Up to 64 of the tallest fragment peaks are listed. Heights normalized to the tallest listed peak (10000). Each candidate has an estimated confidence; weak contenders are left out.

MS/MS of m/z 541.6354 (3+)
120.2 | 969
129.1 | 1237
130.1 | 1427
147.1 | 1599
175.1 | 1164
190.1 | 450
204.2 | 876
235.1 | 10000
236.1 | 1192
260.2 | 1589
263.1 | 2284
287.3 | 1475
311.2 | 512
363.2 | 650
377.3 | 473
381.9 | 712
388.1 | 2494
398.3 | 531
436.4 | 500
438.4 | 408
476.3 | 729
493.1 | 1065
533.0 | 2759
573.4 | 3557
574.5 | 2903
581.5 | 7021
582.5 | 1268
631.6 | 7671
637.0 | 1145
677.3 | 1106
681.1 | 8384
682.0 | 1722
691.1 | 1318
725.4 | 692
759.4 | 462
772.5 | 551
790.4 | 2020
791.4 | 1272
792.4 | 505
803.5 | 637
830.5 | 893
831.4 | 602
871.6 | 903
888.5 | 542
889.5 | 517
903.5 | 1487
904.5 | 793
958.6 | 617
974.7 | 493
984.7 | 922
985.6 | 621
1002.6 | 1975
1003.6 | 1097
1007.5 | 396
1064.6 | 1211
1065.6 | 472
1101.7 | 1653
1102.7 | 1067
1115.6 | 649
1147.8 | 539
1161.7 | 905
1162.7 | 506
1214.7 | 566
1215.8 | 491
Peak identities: a(2) 235.1; y(11)^2 681.1; y(10)^2 631.6; b(2) 263.1; y(1) 147.1; y(2) 260.2; y(1)-NH3 130.1; y(1)-H2O 129.1; y(8)^2 493.1; imm F 120.2; y(8) 984.7; y(7) 871.6; b(4) 476.3; y(8) M+1 985.6; y(6) 772.5; y(9) 1147.8; y(7)^2 436.4; b(8) 1007.5
Putative peptide: DFVNYLVRINEIK
Est. probability: 0.99
Other candidates: -
Formula: C75H119N19O21; Calculated mass: 1621.8828 Da; Bonds covered: 9 of 12; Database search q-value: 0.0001; Observed mass: 1621.884 Da

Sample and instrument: This sample is of Homo sapiens origin. Proteins were digested with trypsin. Measured on Orbitrap Fusion (HCD). Fragment masses are of low resolution, good to about 0.5 m/z.